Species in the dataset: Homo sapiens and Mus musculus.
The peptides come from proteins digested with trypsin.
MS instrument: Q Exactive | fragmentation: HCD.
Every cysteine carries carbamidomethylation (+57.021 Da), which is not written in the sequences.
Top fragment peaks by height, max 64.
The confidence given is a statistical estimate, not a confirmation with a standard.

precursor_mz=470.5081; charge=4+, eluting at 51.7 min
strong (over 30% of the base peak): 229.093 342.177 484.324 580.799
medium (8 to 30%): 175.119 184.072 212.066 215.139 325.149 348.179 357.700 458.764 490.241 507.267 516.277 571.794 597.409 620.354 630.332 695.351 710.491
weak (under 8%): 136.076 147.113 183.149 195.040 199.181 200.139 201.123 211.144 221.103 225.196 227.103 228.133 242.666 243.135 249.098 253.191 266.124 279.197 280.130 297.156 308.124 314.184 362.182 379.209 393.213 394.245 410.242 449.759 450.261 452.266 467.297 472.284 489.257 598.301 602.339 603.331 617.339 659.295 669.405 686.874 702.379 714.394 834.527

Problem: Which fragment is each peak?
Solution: 175.119 y1; 249.098 b2-NH3; 266.124 b2; 279.197 y4++; 362.182 b3-NH3; 379.209 b3; 394.245 y6++; 449.759 y7-H2O++; 458.764 y7++; 489.257 b4-H2O; 490.241 b4-NH3; 507.267 b4; 516.277 y8++; 571.794 y9-H2O++; 580.799 y9++; 602.339 b5-H2O; 603.331 b5-NH3; 620.354 b5; 630.332 y10++; 669.405 y5-NH3; 686.874 y11++

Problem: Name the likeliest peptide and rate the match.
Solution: QHLQLVEDETELLRR
Chance of being right: 0.99

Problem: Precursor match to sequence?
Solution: +3.9 ppm, based on a calculated m/z of 470.5063.

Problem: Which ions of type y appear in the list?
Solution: y1, y4, y6, y7, y8, y9, y10 and y11.

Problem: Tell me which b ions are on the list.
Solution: b2, b3, b4 and b5.